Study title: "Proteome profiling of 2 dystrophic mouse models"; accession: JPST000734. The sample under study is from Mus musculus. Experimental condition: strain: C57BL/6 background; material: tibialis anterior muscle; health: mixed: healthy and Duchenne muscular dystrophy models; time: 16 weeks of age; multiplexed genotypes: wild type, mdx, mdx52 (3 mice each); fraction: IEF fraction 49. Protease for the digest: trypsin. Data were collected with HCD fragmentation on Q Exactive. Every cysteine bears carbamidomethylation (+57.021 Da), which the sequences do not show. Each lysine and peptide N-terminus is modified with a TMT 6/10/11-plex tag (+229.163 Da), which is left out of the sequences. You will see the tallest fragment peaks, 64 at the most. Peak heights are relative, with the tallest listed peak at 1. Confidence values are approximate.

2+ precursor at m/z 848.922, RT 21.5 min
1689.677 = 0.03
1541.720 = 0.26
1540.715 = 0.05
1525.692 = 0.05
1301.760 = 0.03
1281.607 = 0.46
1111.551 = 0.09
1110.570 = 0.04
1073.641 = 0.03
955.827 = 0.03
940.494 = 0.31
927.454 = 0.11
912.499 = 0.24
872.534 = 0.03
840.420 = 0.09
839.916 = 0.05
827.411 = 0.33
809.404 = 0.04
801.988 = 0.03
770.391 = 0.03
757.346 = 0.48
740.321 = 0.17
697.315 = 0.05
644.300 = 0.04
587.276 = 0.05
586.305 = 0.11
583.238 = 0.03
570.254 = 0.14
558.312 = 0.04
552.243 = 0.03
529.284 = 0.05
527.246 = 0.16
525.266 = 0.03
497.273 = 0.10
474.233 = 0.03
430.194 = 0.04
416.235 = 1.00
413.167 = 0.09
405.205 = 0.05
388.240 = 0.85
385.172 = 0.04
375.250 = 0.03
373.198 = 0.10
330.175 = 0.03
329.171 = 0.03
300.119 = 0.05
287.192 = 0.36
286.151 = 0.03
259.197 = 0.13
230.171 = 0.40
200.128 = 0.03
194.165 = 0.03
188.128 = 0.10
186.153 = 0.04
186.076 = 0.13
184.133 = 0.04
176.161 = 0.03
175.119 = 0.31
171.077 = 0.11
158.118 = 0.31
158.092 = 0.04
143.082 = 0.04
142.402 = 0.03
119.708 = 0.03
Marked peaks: y1 at 175.12, y4 at 474.23, y5 at 587.28, y6 at 644.30, y7 at 757.35, y9 at 927.45, y13 at 1281.61, b1 at 287.19, b2 at 416.24, b3 at 529.28, b4 at 586.31, b6 at 770.39, b7 at 827.41, b8 at 940.49, b10 at 1110.57, y1-NH3 at 158.09, y2-H2O at 286.15, y5-NH3 at 570.25, y7-NH3 at 740.32, y14-NH3++ at 697.32, b7-H2O at 809.40, a1 at 259.20, a2 at 388.24, a4 at 558.31, a8 at 912.50, parent-H2O++ at 839.92, int. P[Oxidation]G-CO at 143.08, int. P[Oxidation]G at 171.08, int. EP[Oxidation]G at 300.12, int. P[Oxidation]P[Oxidation]GE at 413.17, int. P[Oxidation]GPSGL at 525.27, int. P[Oxidation]GP[Oxidation]P[Oxidation]GE at 583.24, cleaved tag at 230.17, parent-H2O++ isotope at 840.42
Assignment: GEP[Oxidation]GPSGLP[Oxidation]GP[Oxidation]P[Oxidation]GER [0.75]
Measured neutral mass: 1695.829 Da